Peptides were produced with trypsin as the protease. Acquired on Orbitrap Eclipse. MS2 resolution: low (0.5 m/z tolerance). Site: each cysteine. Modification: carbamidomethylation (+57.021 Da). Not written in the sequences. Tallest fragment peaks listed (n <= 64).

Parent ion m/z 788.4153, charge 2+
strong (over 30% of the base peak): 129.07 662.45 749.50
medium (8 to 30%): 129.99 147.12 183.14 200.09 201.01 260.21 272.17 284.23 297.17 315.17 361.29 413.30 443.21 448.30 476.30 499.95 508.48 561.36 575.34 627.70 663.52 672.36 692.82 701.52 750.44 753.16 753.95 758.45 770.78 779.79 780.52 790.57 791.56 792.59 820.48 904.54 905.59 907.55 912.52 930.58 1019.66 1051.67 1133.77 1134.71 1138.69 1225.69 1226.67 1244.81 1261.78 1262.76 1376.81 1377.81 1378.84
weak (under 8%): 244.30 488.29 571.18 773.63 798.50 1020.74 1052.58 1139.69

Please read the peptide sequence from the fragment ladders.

A precursor at m/z 788.4153 with charge 2+ means a neutral mass of 1574.816 Da.

y ions in order from the C-terminus, measured from water plus a proton (19.018):
y1 147.12: +128.10 = K/Q
y2 260.21: +113.09 = L/I
y3 361.29: +101.08 = T
y4 448.30: +87.01 = S
y5 561.36: +113.06 = L/I
y6 662.45: +101.09 = T
y7 791.56: +129.11 = E
y8 904.54: +112.98 = L/I
y9 1019.66: +115.12 = D
y10 1133.77: +114.11 = N
y11 1261.78: +128.01 = K/Q
y12 1376.81: +115.03 = D
Difference between MH+ and the last y ion: 199.01 = a gap, perhaps A + K/Q

The b series is read from the N-terminus and starts from a proton (1.007):
b2 200.09: +199.08 = a gap, perhaps A + K/Q
b3 315.17: +115.08 = D
b4 443.21: +128.04 = K/Q
b6 672.36: +229.15 = a gap, perhaps D + N, or K/Q + T

Combined: [199.08]D(K/Q)NDLETLSTL(K/Q). These steps give only the mass of each gap. L is written for L/I.

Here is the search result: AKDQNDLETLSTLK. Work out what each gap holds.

199.08 Da is AK, whose residues add up to 199.132.
Total: 1574.815 Da calculated, 1574.816 Da from the precursor.

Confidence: very strong
Assigned peaks: 147.12 y1, 260.21 y2, 361.29 y3, 448.30 y4, 561.36 y5, 662.45 y6, 791.56 y7, 904.54 y8, 1019.66 y9, 1133.77 y10, 1261.78 y11, 1376.81 y12, 753.16 y13^2+, 200.09 b2, 315.17 b3, 443.21 b4, 672.36 b6, 508.48 b9^2+, 129.07 y1-18, 773.63 y7-18, 183.14 b2-17, 297.17 b3-18, 792.59 y7 M+1, 905.59 y8 M+1, 1020.74 y9 M+1, 1134.71 y10 M+1, 1377.81 y12 M+1